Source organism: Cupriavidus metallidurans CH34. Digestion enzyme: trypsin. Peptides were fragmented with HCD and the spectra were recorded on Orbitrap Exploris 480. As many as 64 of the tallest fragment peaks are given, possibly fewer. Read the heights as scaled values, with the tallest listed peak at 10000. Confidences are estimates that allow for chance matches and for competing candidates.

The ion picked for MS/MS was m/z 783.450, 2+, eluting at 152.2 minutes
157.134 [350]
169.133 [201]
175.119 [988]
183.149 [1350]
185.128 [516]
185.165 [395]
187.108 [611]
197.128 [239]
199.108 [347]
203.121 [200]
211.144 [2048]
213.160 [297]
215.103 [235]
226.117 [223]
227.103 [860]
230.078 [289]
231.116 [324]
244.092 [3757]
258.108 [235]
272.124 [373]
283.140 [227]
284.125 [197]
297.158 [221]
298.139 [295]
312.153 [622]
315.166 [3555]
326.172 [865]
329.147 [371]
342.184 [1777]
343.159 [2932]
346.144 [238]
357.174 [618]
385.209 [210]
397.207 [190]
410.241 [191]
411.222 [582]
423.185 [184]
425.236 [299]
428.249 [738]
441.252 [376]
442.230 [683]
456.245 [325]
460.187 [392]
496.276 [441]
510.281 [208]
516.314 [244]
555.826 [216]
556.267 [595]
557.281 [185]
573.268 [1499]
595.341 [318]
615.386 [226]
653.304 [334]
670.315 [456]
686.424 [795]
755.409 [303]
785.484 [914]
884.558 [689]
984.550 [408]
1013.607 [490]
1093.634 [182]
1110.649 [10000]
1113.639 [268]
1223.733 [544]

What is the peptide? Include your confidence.
AGDVIPEVVAVVLER [99%]

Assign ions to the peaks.
175.119 → y1
516.314 → y4
615.386 → y5
686.424 → y6
785.484 → y7
884.558 → y8
1013.607 → y9
1110.649 → y10
555.826 → y10 2+
1223.733 → y11
244.092 → b3
343.159 → b4
456.245 → b5
1093.634 → y10-NH3
315.166 → a4
428.249 → a5
183.149 → IP-CO internal
185.165 → VI-CO internal
187.108 → DV-CO internal
199.108 → PE-CO internal
211.144 → IP internal
213.160 → VI internal
215.103 → DV internal
227.103 → PE internal
272.124 → GDV internal
326.172 → PEV internal
385.209 → GDVI internal
425.236 → DVIP internal
496.276 → PEVVA internal
595.341 → PEVVAV internal